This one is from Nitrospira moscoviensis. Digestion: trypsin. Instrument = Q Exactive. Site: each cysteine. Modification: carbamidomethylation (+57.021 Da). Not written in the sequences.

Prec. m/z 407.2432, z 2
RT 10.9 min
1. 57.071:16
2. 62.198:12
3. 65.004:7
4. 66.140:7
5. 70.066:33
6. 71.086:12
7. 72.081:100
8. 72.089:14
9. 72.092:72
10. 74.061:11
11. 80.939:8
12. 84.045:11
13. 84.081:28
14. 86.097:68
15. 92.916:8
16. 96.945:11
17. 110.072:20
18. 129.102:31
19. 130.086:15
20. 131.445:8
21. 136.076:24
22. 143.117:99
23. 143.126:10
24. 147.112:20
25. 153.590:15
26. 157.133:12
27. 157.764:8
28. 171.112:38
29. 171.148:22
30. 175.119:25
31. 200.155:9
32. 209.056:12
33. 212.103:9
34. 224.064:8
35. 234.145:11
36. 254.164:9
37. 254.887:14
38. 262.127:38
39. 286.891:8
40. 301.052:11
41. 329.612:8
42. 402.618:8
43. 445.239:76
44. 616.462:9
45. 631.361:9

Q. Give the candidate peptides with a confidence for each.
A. AVVVPNSK (good, 95%)

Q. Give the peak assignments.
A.
* 72.081 = imm(V)
* 143.117 = a2
* 445.239 = y4
* 171.112 = b2
* 70.066 = imm(P)
* 129.102 = y1-H2O
* 84.081 = imm(K-NH3)
* 147.112 = y1
* 130.086 = y1-NH3
* 234.145 = y2

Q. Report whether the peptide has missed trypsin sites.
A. No, none.

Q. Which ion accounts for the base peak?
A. The ion observed at m/z 72.081 is imm(V). It represents the immonium ion of valine.

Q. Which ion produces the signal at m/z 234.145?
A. m/z 234.145: y2, the last 2 residues (SK), charge 1+.